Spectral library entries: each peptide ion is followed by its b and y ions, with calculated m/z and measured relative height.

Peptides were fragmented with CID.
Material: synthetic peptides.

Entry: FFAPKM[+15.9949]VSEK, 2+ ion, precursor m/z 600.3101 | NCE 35
276.155	2	y2
295.144	53	b2
296.168	7	b5^2
305.149	1	y5^2
363.187	5	y3
366.181	23	b3
369.197	5	y6^2
369.686	1	b6^2
417.723	28	y7^2
419.220	1	b7^2
453.242	73	y8^2
462.256	3	y4
463.234	2	b4
526.776	19	y9^2
527.257	19	b9^2
591.329	28	b5
609.291	4	y5
737.386	4	y6
738.364	3	b6
834.439	100	y7
837.433	4	b7
905.476	45	y8
924.465	3	b8
1052.544	1	y9
1053.507	8	b9

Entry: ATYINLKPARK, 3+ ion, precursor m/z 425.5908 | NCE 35
147.113	1	y1
152.111	1	y2^2
173.092	6	b2
236.156	1	y4^2
300.203	1	y5^2
303.214	1	y2
336.155	1	b3
374.251	1	y3
402.734	1	b7^2
413.767	12	y7^2
449.239	1	b4
451.261	1	b8^2
470.309	10	y8^2
471.304	5	y4
551.840	100	y9^2
563.282	1	b5
564.830	3	b10^2
599.399	1	y5
602.364	10	y10^2
676.366	1	b6
712.483	1	y6
804.461	1	b7
826.526	1	y7
901.514	1	b8
939.610	1	y8

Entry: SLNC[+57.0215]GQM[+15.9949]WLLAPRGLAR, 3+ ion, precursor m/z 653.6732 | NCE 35
201.123	3	b2
208.634	1	y4^2
246.156	1	y2
286.685	1	y5^2
315.166	3	b3
335.211	6	y6^2
359.240	1	y3
370.730	35	y7^2
416.262	3	y4
427.272	13	y8^2
475.197	7	b4
483.814	10	y9^2
532.218	3	b5
572.363	6	y5
576.854	15	y10^2
650.371	1	y11^2
660.277	4	b6
669.415	3	y6
714.401	16	y12^2
740.453	3	y7
742.911	100	y13^2
772.379	3	b13^2
800.890	3	b14^2
807.312	3	b7
822.927	85	y14^2
853.537	3	y8
879.948	64	y15^2
892.950	1	b16^2
936.490	2	y16^2
966.621	1	y9
993.392	1	b8
1106.476	2	b9
1152.700	1	y10
1219.560	3	b10
1290.597	1	b11
1299.735	1	y11
1600.772	1	b14

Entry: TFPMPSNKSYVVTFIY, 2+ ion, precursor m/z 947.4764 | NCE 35
295.165	3	y2
346.176	3	b3
442.234	3	y3
452.223	1	b8^2
477.217	9	b4
543.281	8	y4
560.308	3	y9^2
574.269	2	b5
577.271	2	b10^2
617.329	2	y10^2
626.805	4	b11^2
642.350	6	y5
661.301	3	b6
676.339	13	b12^2
709.372	13	y12^2
726.863	18	b13^2
741.418	26	y6
774.892	29	y13^2
775.344	11	b7
800.397	52	b14^2
823.418	74	y14^2
856.939	100	b15^2
896.953	3	y15^2
903.439	13	b8
904.482	6	y7
990.471	3	b9
991.513	4	y8
1119.609	2	y9
1153.535	6	b10
1233.651	2	y10
1252.603	15	b11
1320.683	1	y11
1351.672	26	b12
1417.736	9	y12
1452.719	14	b13
1548.777	2	y13
1599.788	9	b14
1645.829	1	y14

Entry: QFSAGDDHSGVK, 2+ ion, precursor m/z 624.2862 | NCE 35
246.181	2	y2
276.134	1	b2
303.203	5	y3
379.177	1	y7^2
390.235	16	y4
407.688	9	y8^2
434.203	1	b4
443.207	4	y9^2
473.188	4	b9^2
486.723	70	y10^2
491.225	1	b5
527.294	9	y5
551.233	6	b11^2
560.257	26	y11^2
606.252	100	b6
642.321	6	y6
721.279	2	b7
757.348	5	y7
814.369	19	y8
858.338	6	b8
885.406	11	y9
945.370	6	b9
972.438	13	y10
1002.391	2	b10
1101.460	19	b11
1119.506	2	y11

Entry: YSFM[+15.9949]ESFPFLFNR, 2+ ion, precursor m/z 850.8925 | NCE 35
251.103	1	b2
289.162	6	y2
398.171	1	b3
436.230	23	y3
470.756	1	y7^2
514.272	1	y8^2
545.206	5	b4
549.314	12	y4
652.311	4	y10^2
674.249	8	b5
696.383	3	y5
725.845	27	y11^2
761.281	7	b6
769.361	3	y12^2
793.436	100	y6
908.349	21	b7
940.504	23	y7
1005.402	2	b8
1027.536	20	y8
1152.471	5	b9
1156.579	12	y9
1265.555	13	b10
1303.614	5	y10
1412.623	6	b11
1450.682	1	y11
1526.666	2	b12
1537.714	1	y12

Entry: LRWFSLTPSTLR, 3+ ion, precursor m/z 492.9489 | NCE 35
175.119	1	y1
195.129	1	y3^2
270.192	1	b2
287.171	57	y5^2
288.203	2	y2
302.174	1	b4^2
337.695	15	y6^2
345.690	1	b5^2
389.251	1	y3
394.237	2	y7^2
402.232	8	b6^2
452.756	100	b7^2
456.272	1	b3
476.283	4	y4
501.282	1	b8^2
511.287	1	y9^2
544.798	1	b9^2
573.336	62	y5
595.322	1	b10^2
603.340	1	b4
651.864	1	b11^2
674.383	6	y6
690.372	1	b5
787.467	1	y7
803.456	7	b6
904.504	21	b7
1088.589	1	b9

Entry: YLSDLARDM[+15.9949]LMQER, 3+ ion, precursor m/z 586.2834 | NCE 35
175.119	1	y1
277.155	8	b2
282.134	1	y4^2
304.162	1	y2
338.676	1	y5^2
364.187	1	b3
410.222	1	b7^2
412.194	1	y6^2
432.220	1	y3
467.735	1	b8^2
469.707	1	y7^2
479.214	2	b4
541.253	3	b9^2
547.758	5	y8^2
563.261	3	y4
583.276	1	y9^2
592.298	1	b5
597.795	1	b10^2
639.818	6	y10^2
663.315	2	b11^2
663.335	2	b6
676.345	1	y5
697.332	6	y11^2
727.344	1	b12^2
740.848	100	y12^2
791.866	1	b13^2
797.390	5	y13^2
819.436	1	b7
823.380	1	y6
934.463	1	b8
938.407	1	y7
1081.498	1	b9
1194.582	1	b10
1325.623	1	b11
1480.688	1	y12

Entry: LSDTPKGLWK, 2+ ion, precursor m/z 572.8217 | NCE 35
201.123	8	b2
316.150	22	b3
316.200	22	y5^2
333.192	16	y2
350.187	1	b7^2
364.726	6	y6^2
406.729	3	b8^2
415.250	20	y7^2
417.198	15	b4
446.276	2	y3
472.764	23	y8^2
499.769	5	b9^2
503.298	17	y4
514.251	4	b5
516.280	100	y9^2
631.393	7	y5
642.346	3	b6
699.367	3	b7
728.445	83	y6
812.451	33	b8
829.493	23	y7
944.520	35	y8
998.531	46	b9
1031.552	11	y9

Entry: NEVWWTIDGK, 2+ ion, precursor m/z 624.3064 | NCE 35
204.134	3	y2
244.093	26	b2
267.150	1	y5^2
319.161	9	y3
343.161	51	b3
360.190	1	y6^2
432.245	7	y4
453.229	1	y7^2
502.764	1	y8^2
529.241	19	b4
533.293	19	y5
567.285	2	y9^2
715.320	8	b5
719.372	45	y6
816.367	3	b6
905.452	100	y7
929.452	3	b7
1004.520	51	y8
1044.479	4	b8
1101.500	1	b9
1133.563	1	y9

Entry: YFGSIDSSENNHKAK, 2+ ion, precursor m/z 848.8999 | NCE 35
311.139	7	b2
346.245	5	y3
368.160	4	b3
420.720	1	y7^2
455.193	5	b4
464.236	2	y8^2
483.304	7	y4
507.752	5	y9^2
565.265	3	y10^2
568.277	4	b5
597.347	7	y5
621.807	6	y11^2
665.323	16	y12^2
676.281	9	b12^2
683.304	18	b6
693.834	36	y13^2
711.390	24	y6
740.329	12	b13^2
767.368	19	y14^2
770.336	4	b7
775.847	45	b14^2
840.432	100	y7
857.368	1	b8
927.464	17	y8
986.410	3	b9
1014.496	50	y9
1100.453	2	b10
1129.523	56	y10
1214.496	3	b11
1242.607	13	y11
1329.639	4	y12
1351.555	12	b12
1386.661	12	y13
1479.650	10	b13
1533.729	2	y14
1550.687	2	b14